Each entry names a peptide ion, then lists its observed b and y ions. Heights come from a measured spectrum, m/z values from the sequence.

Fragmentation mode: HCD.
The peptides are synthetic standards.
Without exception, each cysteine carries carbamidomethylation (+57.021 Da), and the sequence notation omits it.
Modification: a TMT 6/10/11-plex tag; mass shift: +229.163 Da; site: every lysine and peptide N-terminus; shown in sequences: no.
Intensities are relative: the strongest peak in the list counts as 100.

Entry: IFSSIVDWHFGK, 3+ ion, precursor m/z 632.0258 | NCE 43
343.254 32 b1
359.216 19 y4(2+)
376.276 21 y1
433.297 91 y2
452.256 1 y5(2+)
490.323 16 b2
577.355 17 b3
580.366 100 y3
664.387 41 b4
717.424 13 y4
777.471 22 b5
876.539 7 b6
903.504 2 y5
991.566 33 b7
1018.531 1 y6
1177.646 1 b8

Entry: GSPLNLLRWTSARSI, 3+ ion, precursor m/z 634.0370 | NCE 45
132.102 13 y1
219.134 13 y2
287.192 13 b1
374.224 100 b2
375.235 16 y3
446.272 5 y4
533.304 13 y5
540.840 10 b8(2+)
584.361 48 b4
633.880 5 b9(2+)
634.352 41 y6
684.404 9 b10(2+)
698.403 90 b5
727.919 11 b11(2+)
763.438 6 b12(2+)
763.944 11 y13(2+)
811.488 21 b6
820.431 29 y7
924.572 6 b7

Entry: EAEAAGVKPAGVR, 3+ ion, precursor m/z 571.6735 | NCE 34
175.119 44 y1
331.209 8 y3
359.213 15 b1
428.782 8 y6(2+)
430.250 5 b2
478.316 5 y7(2+)
499.299 27 y5
506.827 14 y8(2+)
542.345 7 y9(2+)
559.292 16 b3
577.864 33 y10(2+)
607.861 100 b8(2+)
630.330 10 b4
642.385 8 y11(2+)
677.904 24 y12(2+)
691.906 7 b10(2+)
701.367 6 b5
720.417 26 b11(2+)
758.388 10 b6
769.951 37 b12(2+)
856.557 4 y6

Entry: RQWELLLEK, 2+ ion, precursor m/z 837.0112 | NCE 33
376.276 100 y1
386.271 56 b1
505.318 37 y2
514.330 10 b2
618.402 36 y3
649.377 13 b8(2+)
731.486 17 y4
829.452 40 b4
844.570 33 y5
942.536 8 b5
973.613 12 y6
1055.620 19 b6
1159.692 14 y7
1168.704 15 b7
1287.751 26 y8
1297.747 29 b8

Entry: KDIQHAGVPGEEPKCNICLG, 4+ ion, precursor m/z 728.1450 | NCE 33
189.123 6 y2
349.154 10 y3
351.731 4 b2(2+)
360.890 2 b5(3+)
384.569 3 b6(3+)
403.577 12 b7(3+)
408.273 1 b3(2+)
436.599 10 b8(3+)
472.302 7 b4(2+)
487.957 3 b10(3+)
530.972 10 b11(3+)
540.832 16 b5(2+)
573.986 15 b12(3+)
576.351 19 b6(2+)
595.815 2 y8(2+)
604.861 49 b7(2+)
654.395 100 b8(2+)
702.455 2 b2
702.922 1 b9(2+)
725.423 12 b14(3+)
731.433 3 b10(2+)
778.766 3 b15(3+)
795.954 7 b11(2+)
801.895 1 y12(2+)
816.781 14 b16(3+)
854.475 6 b17(3+)
860.475 13 b12(2+)
907.819 3 b18(3+)
943.598 3 b4
1080.657 1 b5
1190.622 3 y8
1307.784 3 b8

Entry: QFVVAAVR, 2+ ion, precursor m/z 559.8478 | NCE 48
175.119 100 y1
274.187 9 y2
345.224 8 y3
358.229 77 b1
416.262 11 y4
505.297 82 b2
515.330 9 y5
604.366 73 b3
614.398 7 y6
703.434 39 b4
761.467 9 y7
774.471 18 b5
845.508 3 b6

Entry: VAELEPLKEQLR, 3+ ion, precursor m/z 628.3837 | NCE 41
175.119 55 y1
288.203 8 y2
329.239 48 b1
400.276 30 b2
416.262 24 y3
451.785 3 y5(2+)
508.327 2 y6(2+)
529.318 100 b3
545.304 9 y4
556.853 54 y7(2+)
621.374 6 y8(2+)
642.402 49 b4
669.924 8 b8(2+)
677.916 10 y9(2+)
734.445 12 b9(2+)
742.438 4 y10(2+)
771.445 55 b5
777.956 17 y11(2+)
798.474 9 b10(2+)
855.016 8 b11(2+)
868.498 4 b6
902.562 5 y5
981.582 5 b7
1015.646 3 y6
1112.699 34 y7
1241.741 10 y8
1354.826 5 y9
1483.868 2 y10
1554.905 8 y11

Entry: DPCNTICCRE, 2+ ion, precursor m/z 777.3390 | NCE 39
148.060 1 y1
304.162 4 y2
345.197 100 b1
442.250 3 b2
464.192 5 y3
602.281 6 b3
624.223 5 y4
703.812 1 b9(2+)
716.323 8 b4
737.307 4 y5
817.371 9 b5
838.355 3 y6
930.455 3 b6
952.398 3 y7
1090.486 1 b7
1112.428 3 y8
1209.481 42 y9